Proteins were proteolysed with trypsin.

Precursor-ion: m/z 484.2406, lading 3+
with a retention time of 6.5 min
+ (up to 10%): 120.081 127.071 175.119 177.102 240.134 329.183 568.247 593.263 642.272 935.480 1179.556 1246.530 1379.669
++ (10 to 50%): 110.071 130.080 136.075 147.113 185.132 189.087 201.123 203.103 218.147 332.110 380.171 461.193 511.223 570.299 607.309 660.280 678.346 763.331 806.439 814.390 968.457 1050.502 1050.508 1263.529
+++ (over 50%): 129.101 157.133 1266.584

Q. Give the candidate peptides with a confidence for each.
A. ALSEDEKAPYEAK, very high

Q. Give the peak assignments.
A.
* 129.101 = y1-H2O
* 136.075 = imm(Y)
* 147.113 = y1
* 157.133 = a2
* 185.132 = b2
* 201.123 = y2-NH3
* 218.147 = y2
* 329.183 = y3-H2O
* 332.110 = int. SED
* 607.309 = y5
* 678.346 = y6
* 806.439 = y7
* 935.480 = y8
* 1050.508 = y9
* 1179.556 = y10
* 1266.584 = y11
* 1379.669 = y12

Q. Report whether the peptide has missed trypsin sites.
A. 1 altogether: after K7.

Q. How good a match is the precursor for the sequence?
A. The calculated value is m/z 484.2402, and the resulting error is +0.8 ppm.

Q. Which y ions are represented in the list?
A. y1, y2, y5, y6, y7, y8, y9, y10, y11 and y12.

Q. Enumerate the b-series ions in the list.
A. b2.